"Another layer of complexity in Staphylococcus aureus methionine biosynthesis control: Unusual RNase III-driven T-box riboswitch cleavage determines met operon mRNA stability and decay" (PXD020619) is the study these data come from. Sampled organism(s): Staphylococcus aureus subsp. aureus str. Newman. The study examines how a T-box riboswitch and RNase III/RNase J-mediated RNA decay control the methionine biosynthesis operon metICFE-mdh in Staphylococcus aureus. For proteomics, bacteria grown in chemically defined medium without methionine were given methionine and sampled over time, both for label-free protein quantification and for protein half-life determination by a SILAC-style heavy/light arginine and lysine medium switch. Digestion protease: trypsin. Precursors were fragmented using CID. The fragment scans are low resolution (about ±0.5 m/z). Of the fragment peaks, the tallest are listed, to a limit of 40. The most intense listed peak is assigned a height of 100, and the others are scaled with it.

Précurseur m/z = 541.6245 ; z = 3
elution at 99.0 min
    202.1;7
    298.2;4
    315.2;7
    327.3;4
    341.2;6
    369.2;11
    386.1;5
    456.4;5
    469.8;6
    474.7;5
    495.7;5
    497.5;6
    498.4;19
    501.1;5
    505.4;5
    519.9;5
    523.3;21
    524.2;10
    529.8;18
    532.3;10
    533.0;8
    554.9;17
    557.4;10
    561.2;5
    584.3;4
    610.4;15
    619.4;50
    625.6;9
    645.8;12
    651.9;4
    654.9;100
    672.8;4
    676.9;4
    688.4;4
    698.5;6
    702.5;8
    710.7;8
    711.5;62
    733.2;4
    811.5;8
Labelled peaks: 456.4 [y4], 557.4 [y5], 688.4 [y6], 469.8 [y8^2], 498.4 [y9^2], 554.9 [y10^2], 619.4 [y11^2], 654.9 [y12^2], 711.5 [y13^2], 202.1 [b2], 315.2 [b3], 386.1 [b4], 584.3 [b11^2], 702.5 [y13-H2O^2], 298.2 [b3-NH3], 369.2 [b4-NH3], 610.4 [b6-H2O or y11-H2O^2]
ID: SNLAELGHIMTLASR[+10.0083], probability 99%
PTMs: a heavy SILAC label on R15
Chemical formula: C62[13C]6H117N17[15N]4O22S
Precursor error: +1.9 ppm
Share of listed intensity explained: 66%
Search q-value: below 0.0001
From protein: Diacylglycerol kinase (dagK, A6QIC6)
Location: 227-241
Species: Staphylococcus aureus
Neutral mass: 1621.852 Da